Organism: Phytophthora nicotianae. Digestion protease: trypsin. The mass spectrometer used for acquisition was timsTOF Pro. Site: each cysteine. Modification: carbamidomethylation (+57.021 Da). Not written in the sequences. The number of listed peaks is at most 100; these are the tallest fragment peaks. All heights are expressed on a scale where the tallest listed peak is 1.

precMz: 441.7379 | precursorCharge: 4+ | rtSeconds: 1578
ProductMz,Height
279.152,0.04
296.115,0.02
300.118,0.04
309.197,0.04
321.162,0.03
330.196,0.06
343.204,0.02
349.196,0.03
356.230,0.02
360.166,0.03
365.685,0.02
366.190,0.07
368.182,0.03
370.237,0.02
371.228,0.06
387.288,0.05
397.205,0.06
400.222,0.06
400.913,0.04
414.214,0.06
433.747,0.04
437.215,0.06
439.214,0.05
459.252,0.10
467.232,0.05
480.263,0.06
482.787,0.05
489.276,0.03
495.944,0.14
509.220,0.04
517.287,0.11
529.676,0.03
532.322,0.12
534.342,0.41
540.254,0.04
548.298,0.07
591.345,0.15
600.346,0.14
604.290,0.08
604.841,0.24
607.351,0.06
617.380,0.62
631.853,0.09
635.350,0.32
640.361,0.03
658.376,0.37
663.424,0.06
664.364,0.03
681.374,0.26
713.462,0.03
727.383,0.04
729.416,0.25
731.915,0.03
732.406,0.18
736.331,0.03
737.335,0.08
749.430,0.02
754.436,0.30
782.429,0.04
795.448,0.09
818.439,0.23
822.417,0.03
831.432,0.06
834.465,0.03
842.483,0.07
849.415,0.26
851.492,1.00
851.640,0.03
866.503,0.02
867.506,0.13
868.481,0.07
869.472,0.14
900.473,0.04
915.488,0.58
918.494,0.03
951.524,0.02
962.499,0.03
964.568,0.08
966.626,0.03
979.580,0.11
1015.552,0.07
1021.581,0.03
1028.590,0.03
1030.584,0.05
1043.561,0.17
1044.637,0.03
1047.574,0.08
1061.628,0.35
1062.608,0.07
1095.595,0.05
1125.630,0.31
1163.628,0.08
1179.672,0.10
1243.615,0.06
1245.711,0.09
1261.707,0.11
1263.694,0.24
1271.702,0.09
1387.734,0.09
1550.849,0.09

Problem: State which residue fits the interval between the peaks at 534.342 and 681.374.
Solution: The gap amounts to 147.032; the matching residue is methionine (M) with oxidation at residue mass 147.035.

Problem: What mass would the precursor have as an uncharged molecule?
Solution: 1762.922 Da; that is (m/z − 1.00728) times 4.

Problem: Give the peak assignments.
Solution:
| m/z | ion |
|---|---|
| 459.252 | y11+++ |
| 517.287 | y13+++ |
| 534.342 | y4 |
| 617.380 | y5-CH4SO |
| 631.853 | y10++ |
| 664.364 | y5-NH3 |
| 681.374 | y5 |
| 731.915 | y12++ |
| 754.436 | y6-CH4SO |
| 818.439 | y6 |
| 831.432 | b8-H2O |
| 851.492 | y7-CH4SO |
| 915.488 | y7 |
| 1028.590 | y8 |
| 1061.628 | y9-CH4SO |
| 1125.630 | y9 |

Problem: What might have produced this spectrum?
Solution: DVSSIHPLPHM(+15.99)FVIR [firm]